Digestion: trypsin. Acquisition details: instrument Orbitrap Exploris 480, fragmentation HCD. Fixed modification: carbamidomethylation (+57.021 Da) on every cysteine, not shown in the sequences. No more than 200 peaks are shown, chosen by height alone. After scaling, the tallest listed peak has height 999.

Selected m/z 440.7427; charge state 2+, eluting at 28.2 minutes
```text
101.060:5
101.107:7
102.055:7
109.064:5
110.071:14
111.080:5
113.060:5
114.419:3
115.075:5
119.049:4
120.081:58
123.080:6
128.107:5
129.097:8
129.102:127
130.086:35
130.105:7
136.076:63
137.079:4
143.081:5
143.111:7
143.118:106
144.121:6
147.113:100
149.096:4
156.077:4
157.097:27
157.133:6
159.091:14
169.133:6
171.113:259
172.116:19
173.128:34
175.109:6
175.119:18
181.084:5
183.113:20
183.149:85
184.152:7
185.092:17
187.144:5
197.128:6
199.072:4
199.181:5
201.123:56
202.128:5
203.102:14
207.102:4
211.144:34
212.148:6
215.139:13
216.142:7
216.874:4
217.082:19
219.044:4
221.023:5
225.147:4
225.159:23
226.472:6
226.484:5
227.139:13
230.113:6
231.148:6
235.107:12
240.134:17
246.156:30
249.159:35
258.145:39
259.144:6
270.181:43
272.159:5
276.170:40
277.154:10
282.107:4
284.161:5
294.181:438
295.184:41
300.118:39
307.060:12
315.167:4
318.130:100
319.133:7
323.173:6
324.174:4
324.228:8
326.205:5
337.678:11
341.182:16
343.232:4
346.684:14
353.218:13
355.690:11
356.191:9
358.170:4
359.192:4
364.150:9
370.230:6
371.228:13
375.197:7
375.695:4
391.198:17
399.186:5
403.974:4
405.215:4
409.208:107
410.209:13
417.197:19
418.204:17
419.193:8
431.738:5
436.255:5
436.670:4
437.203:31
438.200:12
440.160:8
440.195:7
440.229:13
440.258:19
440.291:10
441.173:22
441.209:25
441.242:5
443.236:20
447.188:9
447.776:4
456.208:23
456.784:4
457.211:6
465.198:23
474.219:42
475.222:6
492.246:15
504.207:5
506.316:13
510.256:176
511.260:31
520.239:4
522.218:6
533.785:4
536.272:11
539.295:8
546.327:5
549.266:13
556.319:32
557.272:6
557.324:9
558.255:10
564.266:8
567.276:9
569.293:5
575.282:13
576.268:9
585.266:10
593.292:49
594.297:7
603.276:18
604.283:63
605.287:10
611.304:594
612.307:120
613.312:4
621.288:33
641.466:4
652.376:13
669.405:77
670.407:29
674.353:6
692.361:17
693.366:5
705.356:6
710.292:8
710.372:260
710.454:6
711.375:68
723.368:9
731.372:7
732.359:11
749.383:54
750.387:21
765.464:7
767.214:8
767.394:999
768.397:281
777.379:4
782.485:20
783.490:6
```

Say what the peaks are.
147.113,y1 +K
294.181,y2 +F
409.208,y3 +D
510.256,y4 +T
611.304,y5 +T
710.372,y6 +V
355.690,y6++
767.394,y7 +G
171.113,b2 +LG
270.181,b3 +V
371.228,b4 +T
129.102,y1-H2O
130.086,y1-NH3
276.170,y2-H2O
277.154,y2-NH3
391.198,y3-H2O
492.246,y4-H2O
593.292,y5-H2O
692.361,y6-H2O
346.684,y6-H2O++
749.383,y7-H2O
375.197,y7-H2O++
353.218,b4-H2O
569.293,b6-H2O
143.118,a2
343.232,a4
431.738,precursor-H2O++
157.097,internal-GV
173.128,internal-VT-CO
175.109,internal-TT-CO
183.113,internal-VT-H2O
185.092,internal-TT-H2O
199.072,internal-TD-H2O
201.123,internal-VT
203.102,internal-TT
217.082,internal-TD
240.134,internal-GVT-H2O
258.145,internal-GVT
300.118,internal-TTD-H2O
318.130,internal-TTD
359.192,internal-GVTT
364.150,internal-TDF
417.197,internal-VTTD
465.198,internal-TTDF
101.107,K immonium
120.081,F immonium
130.105,y1-H2O iso1
144.121,a2 iso1
172.116,b2 iso1
202.128,internal-VT iso1
295.184,y2 iso1
319.133,internal-TTD iso1
356.191,y6++ iso1
375.695,y7-H2O++ iso1
410.209,y3 iso1
511.260,y4 iso1
594.297,y5-H2O iso1
612.307,y5 iso1
613.312,y5 iso2
693.366,y6-H2O iso1
711.375,y6 iso1
750.387,y7-H2O iso1
768.397,y7 iso1

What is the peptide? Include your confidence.
LGVTTDFK, probability 99%

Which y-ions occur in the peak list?
y1, y2, y3, y4, y5, y6 and y7.

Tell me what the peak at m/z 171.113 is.
The annotation at m/z 171.113 is b2, which stands for the first 2 residues (LG), charge 1+.